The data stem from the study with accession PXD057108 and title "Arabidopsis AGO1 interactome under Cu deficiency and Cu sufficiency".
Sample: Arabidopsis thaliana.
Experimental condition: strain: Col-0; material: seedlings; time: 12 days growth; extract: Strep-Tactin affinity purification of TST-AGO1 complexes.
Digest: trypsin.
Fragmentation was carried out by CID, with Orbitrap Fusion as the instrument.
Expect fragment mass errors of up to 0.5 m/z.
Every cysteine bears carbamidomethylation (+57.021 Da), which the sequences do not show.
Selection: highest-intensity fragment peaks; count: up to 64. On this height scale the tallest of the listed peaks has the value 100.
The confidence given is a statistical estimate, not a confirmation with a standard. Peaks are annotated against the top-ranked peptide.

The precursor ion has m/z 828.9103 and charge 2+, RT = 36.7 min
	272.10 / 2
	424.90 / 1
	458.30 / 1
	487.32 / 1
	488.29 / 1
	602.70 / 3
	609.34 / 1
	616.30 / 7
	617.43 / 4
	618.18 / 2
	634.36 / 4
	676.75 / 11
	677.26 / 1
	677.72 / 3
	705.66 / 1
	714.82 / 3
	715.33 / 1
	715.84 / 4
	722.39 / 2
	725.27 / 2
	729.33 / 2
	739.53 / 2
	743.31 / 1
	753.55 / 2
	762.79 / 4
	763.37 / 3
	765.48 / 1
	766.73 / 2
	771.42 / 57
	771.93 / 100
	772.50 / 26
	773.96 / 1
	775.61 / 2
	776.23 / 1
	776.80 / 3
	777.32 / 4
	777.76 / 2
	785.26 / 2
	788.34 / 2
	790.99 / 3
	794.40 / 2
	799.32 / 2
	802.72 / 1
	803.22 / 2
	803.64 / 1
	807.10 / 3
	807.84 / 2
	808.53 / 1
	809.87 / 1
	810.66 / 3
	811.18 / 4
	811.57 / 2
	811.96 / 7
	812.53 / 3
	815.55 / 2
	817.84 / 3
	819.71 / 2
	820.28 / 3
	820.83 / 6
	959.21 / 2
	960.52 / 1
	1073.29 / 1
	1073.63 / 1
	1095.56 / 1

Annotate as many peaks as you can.
- y(5), 634.36
- y(6) +E, 763.37
- y(14)++, 771.42
- y(5)-H2O, 616.30
- b(8)-H2O, 777.32

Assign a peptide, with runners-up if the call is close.
DGPTGRNPVEFSQPR
P(correct): 99%
Alternative assignments: n/a

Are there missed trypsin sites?
Cleavage did not occur after R6; the total is 1.

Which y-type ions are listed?
y5, y6 and y14.